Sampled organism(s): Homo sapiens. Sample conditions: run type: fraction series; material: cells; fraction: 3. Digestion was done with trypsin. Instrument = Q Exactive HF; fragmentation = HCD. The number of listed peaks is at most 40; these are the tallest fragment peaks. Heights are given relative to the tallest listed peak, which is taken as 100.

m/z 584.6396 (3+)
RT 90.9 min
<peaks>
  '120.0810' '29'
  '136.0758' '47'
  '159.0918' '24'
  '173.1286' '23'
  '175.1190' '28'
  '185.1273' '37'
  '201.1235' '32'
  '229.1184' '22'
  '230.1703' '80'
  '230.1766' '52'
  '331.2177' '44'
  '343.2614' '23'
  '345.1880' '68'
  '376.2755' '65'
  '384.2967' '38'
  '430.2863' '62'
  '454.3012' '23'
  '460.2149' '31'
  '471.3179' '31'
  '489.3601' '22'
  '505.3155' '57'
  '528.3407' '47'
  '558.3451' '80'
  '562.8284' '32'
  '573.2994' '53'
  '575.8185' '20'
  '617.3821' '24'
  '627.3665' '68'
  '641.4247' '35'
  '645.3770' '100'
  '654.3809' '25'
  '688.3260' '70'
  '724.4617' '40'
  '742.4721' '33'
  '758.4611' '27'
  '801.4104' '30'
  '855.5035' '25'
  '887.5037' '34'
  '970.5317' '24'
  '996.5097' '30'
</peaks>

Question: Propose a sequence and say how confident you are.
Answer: (+229.16)-TVQSLEIDLDSM(+15.99)R
P(correct): 0.99

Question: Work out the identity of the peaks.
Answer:
645.3770  b4
230.1703  tag ion
558.3451  b3
688.3260  y6-CH4SO
345.1880  y3-CH4SO
627.3665  b4-H2O
430.2863  b2
573.2994  y5-CH4SO
331.2177  b1
887.5037  b6
460.2149  y4-CH4SO
801.4104  y7-CH4SO
175.1190  y1
758.4611  b5
617.3821  a4